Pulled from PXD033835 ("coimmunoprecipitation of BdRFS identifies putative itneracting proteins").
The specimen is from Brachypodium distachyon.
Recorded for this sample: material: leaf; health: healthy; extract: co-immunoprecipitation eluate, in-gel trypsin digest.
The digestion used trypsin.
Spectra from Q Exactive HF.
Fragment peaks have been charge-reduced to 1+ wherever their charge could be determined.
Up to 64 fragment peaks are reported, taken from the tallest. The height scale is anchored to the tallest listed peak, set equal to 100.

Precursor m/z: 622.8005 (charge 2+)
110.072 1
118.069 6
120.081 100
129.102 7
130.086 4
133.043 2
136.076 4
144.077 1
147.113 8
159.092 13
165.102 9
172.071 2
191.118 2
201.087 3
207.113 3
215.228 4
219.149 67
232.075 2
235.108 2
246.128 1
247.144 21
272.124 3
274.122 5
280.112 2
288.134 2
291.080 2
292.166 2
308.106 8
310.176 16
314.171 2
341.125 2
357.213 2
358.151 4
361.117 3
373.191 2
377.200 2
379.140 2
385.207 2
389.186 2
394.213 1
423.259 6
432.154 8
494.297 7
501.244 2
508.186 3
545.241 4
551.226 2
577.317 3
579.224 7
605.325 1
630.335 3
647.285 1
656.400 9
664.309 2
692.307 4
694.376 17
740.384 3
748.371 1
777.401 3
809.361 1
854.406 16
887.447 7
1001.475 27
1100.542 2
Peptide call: NGWFYSLTEK, probability 0.99
PTMs: none | Mass error: -0.7 ppm | Share of listed intensity explained: 35% | Backbone bonds with an ion: 6 of 9 | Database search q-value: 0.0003 | Species: Brachypodium distachyon | Residues whose order the peaks leave open: N1-G2, S6-L7, T8-E9
Peak labels: 120.081: imm. F | 129.102: y1-H2O | 130.086: y1-NH3 | 136.076: imm. Y | 144.077: a2 | 147.113: y1 | 159.092: imm. W | 172.071: b2 | 341.125: b3-NH3 | 358.151: b3 | 377.200: y3 | 577.317: y5 | 740.384: y6 | 887.447: y7